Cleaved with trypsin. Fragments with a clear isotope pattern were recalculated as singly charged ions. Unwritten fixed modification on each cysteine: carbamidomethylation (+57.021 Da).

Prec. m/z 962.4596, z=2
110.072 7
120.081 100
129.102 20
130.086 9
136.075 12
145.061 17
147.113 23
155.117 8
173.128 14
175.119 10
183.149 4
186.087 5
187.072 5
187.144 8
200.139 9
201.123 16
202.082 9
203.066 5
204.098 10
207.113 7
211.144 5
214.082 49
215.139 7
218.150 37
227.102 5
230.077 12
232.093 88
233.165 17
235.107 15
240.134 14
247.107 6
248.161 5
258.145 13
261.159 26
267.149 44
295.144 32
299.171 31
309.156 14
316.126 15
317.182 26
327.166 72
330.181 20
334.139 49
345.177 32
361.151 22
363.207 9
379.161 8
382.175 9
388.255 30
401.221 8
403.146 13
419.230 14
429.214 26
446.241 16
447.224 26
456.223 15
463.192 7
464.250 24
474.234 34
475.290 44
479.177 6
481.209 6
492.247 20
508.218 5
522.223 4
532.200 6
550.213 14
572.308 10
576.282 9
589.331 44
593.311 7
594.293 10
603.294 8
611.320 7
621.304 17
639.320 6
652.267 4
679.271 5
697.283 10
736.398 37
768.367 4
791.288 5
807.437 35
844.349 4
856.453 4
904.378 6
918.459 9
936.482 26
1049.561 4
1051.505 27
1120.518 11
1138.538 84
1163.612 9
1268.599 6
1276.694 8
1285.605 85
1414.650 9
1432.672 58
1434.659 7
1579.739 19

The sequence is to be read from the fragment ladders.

The neutral mass of the precursor (m/z 962.4596, 2+) is 1922.905 Da.

y series, read from the C-terminus, starting from water plus a proton (19.018):
y1 147.113: +128.095 = K
y2 218.150: +71.037 = A
y4 388.255: +170.105 = a gap that fits A + V, or G + L/I (order open)
y5 475.290: +87.035 = S
y6 589.331: +114.041 = N
y7 736.398: +147.067 = F
y8 807.437: +71.039 = A
y9 936.482: +129.045 = E
y10 1051.505: +115.023 = D
y11 1138.538: +87.033 = S
y12 1285.605: +147.067 = F
y13 1432.672: +147.067 = F
y14 1579.739: +147.067 = F
From the final y ion to the full peptide (MH+): 344.17 = a stretch of undetermined residues

b fragments, read from the N-terminus, starting with one proton (1.007):
b2 145.061: +144.054 = a gap that fits G + S (order open)
b3 232.093: +87.032 = S
b4 345.177: +113.084 = L/I
b5 492.247: +147.070 = F

Combined: (144.054 Da)SLFFFSDEAFNS(170.105 Da)AK. These steps give only the mass of each gap. I and L are not distinguished.

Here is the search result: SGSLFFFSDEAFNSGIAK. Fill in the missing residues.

- SG: calculated 144.053, observed 144.054
- GI: calculated 170.106, observed 170.105
Calculated mass 1922.905 Da; observed 1922.905 Da.

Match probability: 99%
Labelled peaks:
imm. F 120.081
y1-H2O 129.102
y1-NH3 130.086
b2 145.061
y1 147.113
y2-H2O 200.139
y2-NH3 201.123
NS internal 202.082
SD internal 203.066
a3 204.098
FS-CO internal 207.113
b3-H2O 214.082
y2 218.150
b3 232.093
LF-CO internal 233.165
FS internal 235.107
GSL-H2O internal 240.134
GSL internal 258.145
LF internal 261.159
FF-CO internal 267.149
FF internal 295.144
a4 317.182
b4-H2O 327.166
b4 345.177
FFS internal 382.175
y4 388.255
SDEA internal 403.146
a5 464.250
b5-H2O 474.234
y5 475.290
FSDE internal 479.177
b5 492.247
y6-NH3 572.308
y6 589.331
b6-H2O 621.304
y7 736.398
b7-H2O 768.367
y8 807.437
y9-H2O 918.459
y9 936.482
y10 1051.505
y11-H2O 1120.518
y11 1138.538
y12 1285.605
y13-H2O 1414.650
y13 1432.672
y14 1579.739